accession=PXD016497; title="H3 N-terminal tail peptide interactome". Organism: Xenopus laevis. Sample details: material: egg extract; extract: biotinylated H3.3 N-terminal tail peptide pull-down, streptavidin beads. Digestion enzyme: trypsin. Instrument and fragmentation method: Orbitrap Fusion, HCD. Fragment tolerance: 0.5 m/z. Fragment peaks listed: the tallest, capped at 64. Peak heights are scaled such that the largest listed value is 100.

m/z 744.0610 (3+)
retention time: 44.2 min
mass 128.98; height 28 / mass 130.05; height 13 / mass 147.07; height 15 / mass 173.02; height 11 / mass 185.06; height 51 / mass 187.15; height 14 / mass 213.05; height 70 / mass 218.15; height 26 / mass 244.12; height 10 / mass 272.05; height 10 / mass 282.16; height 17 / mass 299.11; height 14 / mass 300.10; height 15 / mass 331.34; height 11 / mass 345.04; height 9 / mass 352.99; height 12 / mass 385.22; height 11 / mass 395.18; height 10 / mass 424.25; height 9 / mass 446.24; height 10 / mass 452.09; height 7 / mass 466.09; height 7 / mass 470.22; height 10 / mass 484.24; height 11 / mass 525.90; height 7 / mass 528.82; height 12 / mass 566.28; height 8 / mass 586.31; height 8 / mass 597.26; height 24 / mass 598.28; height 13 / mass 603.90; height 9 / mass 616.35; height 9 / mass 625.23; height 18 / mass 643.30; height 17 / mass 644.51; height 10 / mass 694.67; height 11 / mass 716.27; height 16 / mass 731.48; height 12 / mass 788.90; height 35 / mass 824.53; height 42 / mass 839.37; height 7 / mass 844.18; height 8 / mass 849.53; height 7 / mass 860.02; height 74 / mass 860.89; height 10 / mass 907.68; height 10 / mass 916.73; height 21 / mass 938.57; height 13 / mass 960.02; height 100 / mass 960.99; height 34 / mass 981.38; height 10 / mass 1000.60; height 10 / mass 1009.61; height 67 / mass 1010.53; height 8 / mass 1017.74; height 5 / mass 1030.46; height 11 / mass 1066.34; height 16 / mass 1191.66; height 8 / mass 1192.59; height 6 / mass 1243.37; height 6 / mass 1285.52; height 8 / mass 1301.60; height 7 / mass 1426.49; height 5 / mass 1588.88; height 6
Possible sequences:
#1 VLVSLAAGGRDQSSTVNEDLAK (confident)
PTMs: none | Elemental formula: C93H160N28O35 | Precursor error: +0.5 ppm | Share of listed intensity explained: 55% | Cleavages seen: 12 of 21 | Protein match: Annexin (anxa4.L, Q90X16) | Location: 153-174 | Neutral mass: 2229.161 Da
Marked peaks:
mass 128.98; height 28; label y(1)-H2O / mass 130.05; height 13; label none / mass 147.07; height 15; label y(1) / mass 173.02; height 11; label none / mass 185.06; height 51; label a(2) / mass 187.15; height 14; label none / mass 213.05; height 70; label b(2) / mass 218.15; height 26; label y(2) / mass 244.12; height 10; label none / mass 272.05; height 10; label none / mass 282.16; height 17; label none / mass 299.11; height 14; label none / mass 300.10; height 15; label none / mass 331.34; height 11; label y(3) / mass 345.04; height 9; label none / mass 352.99; height 12; label none / mass 385.22; height 11; label none / mass 395.18; height 10; label none / mass 424.25; height 9; label none / mass 446.24; height 10; label y(4) / mass 452.09; height 7; label none / mass 466.09; height 7; label none / mass 470.22; height 10; label none / mass 484.24; height 11; label a(5) / mass 525.90; height 7; label none / mass 528.82; height 12; label none / mass 566.28; height 8; label none / mass 586.31; height 8; label none / mass 597.26; height 24; label none / mass 598.28; height 13; label none / mass 603.90; height 9; label none / mass 616.35; height 9; label none / mass 625.23; height 18; label none / mass 643.30; height 17; label none / mass 644.51; height 10; label none / mass 694.67; height 11; label none / mass 716.27; height 16; label none / mass 731.48; height 12; label none / mass 788.90; height 35; label y(15)²⁺ / mass 824.53; height 42; label y(16)²⁺ / mass 839.37; height 7; label none / mass 844.18; height 8; label none / mass 849.53; height 7; label none / mass 860.02; height 74; label y(17)²⁺ / mass 860.89; height 10; label none / mass 907.68; height 10; label y(18)-H2O²⁺ or b(10)-NH3 / mass 916.73; height 21; label y(18)²⁺ / mass 938.57; height 13; label none / mass 960.02; height 100; label y(19)²⁺ / mass 960.99; height 34; label none / mass 981.38; height 10; label none / mass 1000.60; height 10; label y(20)-H2O²⁺ / mass 1009.61; height 67; label y(20)²⁺ / mass 1010.53; height 8; label none / mass 1017.74; height 5; label none / mass 1030.46; height 11; label none / mass 1066.34; height 16; label y(21)²⁺ / mass 1191.66; height 8; label y(11) / mass 1192.59; height 6; label y(11) M+1 / mass 1243.37; height 6; label none / mass 1285.52; height 8; label none / mass 1301.60; height 7; label none / mass 1426.49; height 5; label none / mass 1588.88; height 6; label none